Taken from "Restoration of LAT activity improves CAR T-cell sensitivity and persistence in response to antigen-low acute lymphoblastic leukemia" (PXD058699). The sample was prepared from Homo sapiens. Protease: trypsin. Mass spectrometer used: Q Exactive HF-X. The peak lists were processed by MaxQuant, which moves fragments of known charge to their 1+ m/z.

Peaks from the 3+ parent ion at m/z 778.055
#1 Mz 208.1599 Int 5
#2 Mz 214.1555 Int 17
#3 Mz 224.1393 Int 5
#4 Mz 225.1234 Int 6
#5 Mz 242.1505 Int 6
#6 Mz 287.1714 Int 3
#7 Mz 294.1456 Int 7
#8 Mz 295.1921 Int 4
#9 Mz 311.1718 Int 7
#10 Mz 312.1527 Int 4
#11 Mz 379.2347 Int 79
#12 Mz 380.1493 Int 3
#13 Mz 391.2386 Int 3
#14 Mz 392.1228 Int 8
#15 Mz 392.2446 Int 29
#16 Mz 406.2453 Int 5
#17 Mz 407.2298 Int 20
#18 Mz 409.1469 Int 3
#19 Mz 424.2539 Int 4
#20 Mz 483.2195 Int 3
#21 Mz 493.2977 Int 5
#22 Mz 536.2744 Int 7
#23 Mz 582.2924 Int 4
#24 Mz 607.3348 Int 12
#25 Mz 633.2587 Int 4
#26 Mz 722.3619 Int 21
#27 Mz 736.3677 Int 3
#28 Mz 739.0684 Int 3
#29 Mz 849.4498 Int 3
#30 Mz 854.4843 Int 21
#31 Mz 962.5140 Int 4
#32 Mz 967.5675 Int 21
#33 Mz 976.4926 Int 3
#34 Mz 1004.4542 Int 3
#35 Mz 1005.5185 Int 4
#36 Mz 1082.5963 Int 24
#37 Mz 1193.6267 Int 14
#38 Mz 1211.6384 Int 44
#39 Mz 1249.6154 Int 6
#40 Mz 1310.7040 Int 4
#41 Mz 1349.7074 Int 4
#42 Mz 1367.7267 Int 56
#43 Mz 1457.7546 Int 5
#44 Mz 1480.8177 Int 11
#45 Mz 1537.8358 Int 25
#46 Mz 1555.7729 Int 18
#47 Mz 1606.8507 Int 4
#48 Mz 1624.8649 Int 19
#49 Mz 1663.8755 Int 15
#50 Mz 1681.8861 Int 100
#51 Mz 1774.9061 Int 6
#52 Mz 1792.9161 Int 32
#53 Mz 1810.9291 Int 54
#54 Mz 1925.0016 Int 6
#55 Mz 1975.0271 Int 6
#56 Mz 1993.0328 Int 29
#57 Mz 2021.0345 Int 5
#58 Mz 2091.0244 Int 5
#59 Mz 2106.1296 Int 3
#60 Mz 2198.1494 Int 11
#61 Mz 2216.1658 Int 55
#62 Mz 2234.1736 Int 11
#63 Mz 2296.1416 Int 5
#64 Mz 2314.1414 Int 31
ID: QLS(ph)LEGSGLGVEDLK(+4)DNTPSGK(+4), very high, 99%
Calculated mass: 2331.1447 Da; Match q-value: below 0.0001; Protein match: Synergin gamma (SYNRG, Q9UMZ2); Protein's organism: Homo sapiens; Order not shown by the fragments: Q1-L2, G21-K22
Assignments:
208.1599: y2
295.1921: y3
392.2446: y4
493.2977: y5
607.3348: y6
722.3619: y7
854.4843: y8
967.5675: y9
1082.5963: y10
1211.6384: y11
1310.7040: y12
1367.7267: y13
1480.8177: y14
1537.8358: y15
1624.8649: y16
1681.8861: y17
1810.9291: y18
962.5140: y19 2+
2091.0244: y20
242.1505: b2
409.1469: b3
1193.6267: y11-H2O
1349.7074: y13-H2O
1606.8507: y16-H2O
1663.8755: y17-H2O
1792.9161: y18-H2O
1993.0328: y20-H3PO4
2106.1296: y21-H3PO4
224.1393: b2-H2O
225.1234: b2-NH3
311.1718: b3-H3PO4
392.1228: b3-NH3
424.2539: b4-H3PO4
1004.4542: b10-H2O
214.1555: a2